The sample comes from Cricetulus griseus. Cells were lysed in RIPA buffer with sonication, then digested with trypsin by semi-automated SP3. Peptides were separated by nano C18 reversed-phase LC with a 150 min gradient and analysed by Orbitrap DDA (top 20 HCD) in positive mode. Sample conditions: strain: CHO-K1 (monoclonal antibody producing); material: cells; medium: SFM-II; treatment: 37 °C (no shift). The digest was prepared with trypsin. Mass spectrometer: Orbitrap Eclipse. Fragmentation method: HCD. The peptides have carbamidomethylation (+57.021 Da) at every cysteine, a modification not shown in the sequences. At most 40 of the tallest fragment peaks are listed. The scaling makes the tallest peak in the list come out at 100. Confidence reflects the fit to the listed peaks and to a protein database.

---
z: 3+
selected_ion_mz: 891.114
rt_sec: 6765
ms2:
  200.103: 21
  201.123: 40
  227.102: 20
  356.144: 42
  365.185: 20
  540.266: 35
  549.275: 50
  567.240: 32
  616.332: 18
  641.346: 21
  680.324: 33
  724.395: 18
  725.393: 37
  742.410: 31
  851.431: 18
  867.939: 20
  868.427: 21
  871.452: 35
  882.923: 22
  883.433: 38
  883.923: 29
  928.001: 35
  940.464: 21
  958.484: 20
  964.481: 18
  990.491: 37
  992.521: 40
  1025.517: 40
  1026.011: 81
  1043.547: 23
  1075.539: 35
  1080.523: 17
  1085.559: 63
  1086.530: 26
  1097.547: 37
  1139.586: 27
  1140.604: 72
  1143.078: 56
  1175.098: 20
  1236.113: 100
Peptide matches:
1. TVWDWELMNDIKPIWQRPSKE | high
Elemental formula: C123H183N31O34S; Calculated mass: 2670.3264 Da; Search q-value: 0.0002; From protein: Endoplasmin (Hsp90b1, G3HQM6); Organism: Cricetulus griseus
Marked peaks:
201.123	b2
616.332	y5
871.452	y14²⁺
928.001	y15²⁺
964.481	b15²⁺
992.521	y16²⁺
1043.547	y8
1085.559	y17²⁺
1097.547	b17-H2O²⁺
1140.604	y9
1143.078	y18²⁺
1236.113	y19²⁺